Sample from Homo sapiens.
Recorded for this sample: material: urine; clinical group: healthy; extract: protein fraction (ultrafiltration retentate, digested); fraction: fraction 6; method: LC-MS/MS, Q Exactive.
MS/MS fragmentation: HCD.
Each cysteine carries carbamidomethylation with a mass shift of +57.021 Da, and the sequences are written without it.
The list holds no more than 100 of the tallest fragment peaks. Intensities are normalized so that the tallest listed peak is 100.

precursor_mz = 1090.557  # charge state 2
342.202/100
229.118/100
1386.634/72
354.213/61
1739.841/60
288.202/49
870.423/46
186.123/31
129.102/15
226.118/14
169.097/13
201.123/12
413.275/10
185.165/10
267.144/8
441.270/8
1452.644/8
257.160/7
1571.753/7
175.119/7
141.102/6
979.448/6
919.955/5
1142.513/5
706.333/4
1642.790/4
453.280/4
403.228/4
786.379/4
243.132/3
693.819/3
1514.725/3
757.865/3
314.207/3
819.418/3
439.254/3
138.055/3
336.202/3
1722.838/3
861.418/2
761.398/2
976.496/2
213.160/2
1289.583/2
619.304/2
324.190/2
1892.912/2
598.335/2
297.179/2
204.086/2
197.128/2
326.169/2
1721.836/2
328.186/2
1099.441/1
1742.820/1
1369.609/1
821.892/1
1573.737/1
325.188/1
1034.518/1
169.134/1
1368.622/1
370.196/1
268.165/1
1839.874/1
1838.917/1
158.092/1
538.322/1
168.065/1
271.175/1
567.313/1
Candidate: VELVPAGKPFYCLSSEDLR (confidence 0.99)
PTMs: only the fixed ones; Chemical formula: C98H154N24O30S; Calculated mass: 2179.0983 Da; Explained intensity: 92%; Backbone bonds with an ion: 16 of 18; Protein: Activin receptor type-1B (ACVR1B, P36896); Location: 73-91; Organism: Homo sapiens; Neutral mass: 2179.099 Da; Order taken from the database: V1-E2, S15-E16
Peak assignments: y1 at 175.119, y2 at 288.202, y3 at 403.228, y5 at 619.304, y6 at 706.333, y7 at 819.418, y8 at 979.448, y9 at 1142.513, y10 at 1289.583, y11 at 1386.634, y11++ at 693.819, y12 at 1514.725, y12++ at 757.865, y13 at 1571.753, y13++ at 786.379, y14 at 1642.790, y14++ at 821.892, y15 at 1739.841, y15++ at 870.423, y16 at 1838.917, y16++ at 919.955, y17++ at 976.496, b2 at 229.118, b3 at 342.202, b4 at 441.270, b5 at 538.322, b17 at 1892.912, y1-NH3 at 158.092, y2-NH3 at 271.175, y11-H2O at 1368.622, y11-NH3 at 1369.609, y15-H2O at 1721.836, y15-H2O++ at 861.418, b3-H2O at 324.190, a2 at 201.123, a3 at 314.207, a4 at 413.275, internal PA-CO at 141.102, internal PA at 169.097, internal VP-CO at 169.134, internal LV-CO at 185.165, internal GK at 186.123, internal VP at 197.128, internal LV at 213.160, internal PAG at 226.118, internal EL at 243.132, internal AGK at 257.160, internal VPA at 268.165, internal VPAG at 325.188, internal PAGK at 354.213, internal ELVP at 439.254, internal PAGKPF at 598.335, y15-H2O isotope at 1722.838